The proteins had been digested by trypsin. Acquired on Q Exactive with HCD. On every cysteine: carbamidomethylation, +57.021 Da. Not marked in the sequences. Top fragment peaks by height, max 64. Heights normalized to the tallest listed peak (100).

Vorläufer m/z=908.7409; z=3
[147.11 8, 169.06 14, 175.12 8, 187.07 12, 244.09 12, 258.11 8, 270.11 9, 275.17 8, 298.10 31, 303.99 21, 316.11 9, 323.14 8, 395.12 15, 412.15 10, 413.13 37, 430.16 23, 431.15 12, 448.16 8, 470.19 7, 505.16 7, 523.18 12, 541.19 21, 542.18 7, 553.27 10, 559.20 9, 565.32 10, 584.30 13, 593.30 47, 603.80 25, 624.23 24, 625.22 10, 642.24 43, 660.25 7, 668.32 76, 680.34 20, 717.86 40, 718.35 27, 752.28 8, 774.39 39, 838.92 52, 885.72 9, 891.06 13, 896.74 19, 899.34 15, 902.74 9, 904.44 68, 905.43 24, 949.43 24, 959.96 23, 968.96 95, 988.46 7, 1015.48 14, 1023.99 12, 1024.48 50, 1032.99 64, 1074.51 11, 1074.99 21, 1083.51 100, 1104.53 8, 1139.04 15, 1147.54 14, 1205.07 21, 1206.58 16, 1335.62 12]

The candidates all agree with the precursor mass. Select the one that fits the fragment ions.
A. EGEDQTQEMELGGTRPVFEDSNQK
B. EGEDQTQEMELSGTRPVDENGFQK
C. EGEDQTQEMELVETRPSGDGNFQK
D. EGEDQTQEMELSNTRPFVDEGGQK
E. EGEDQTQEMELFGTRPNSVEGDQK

Which one? C, EGEDQTQEMELVETRPSGDGNFQK.

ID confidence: 99%
Fragment annotation: 147.11 is y1, 275.17 is y2, 593.30 is y5, 949.43 is y9, 553.27 is y10++, 1206.58 is y11, 603.80 is y11++, 1335.62 is y12, 668.32 is y12++, 717.86 is y13++, 774.39 is y14++, 838.92 is y15++, 904.44 is y16++, 968.96 is y17++, 1032.99 is y18++, 1083.51 is y19++, 1147.54 is y20++, 1205.07 is y21++, 187.07 is b2, 316.11 is b3, 431.15 is b4, 559.20 is b5, 660.25 is b6, 959.96 is y17-H2O++, 1023.99 is y18-H2O++, 1024.48 is y18-NH3++, 1074.51 is y19-H2O++, 1074.99 is y19-NH3++, 1139.04 is y20-NH3++, 169.06 is b2-H2O, 298.10 is b3-H2O, 413.13 is b4-H2O, 541.19 is b5-H2O, 542.18 is b5-NH3, 642.24 is b6-H2O, 899.34 is b8-H2O, 902.74 is prec-H2O+++, 244.09 is int DQ, 258.11 is int QE, 430.16 is int GEDQ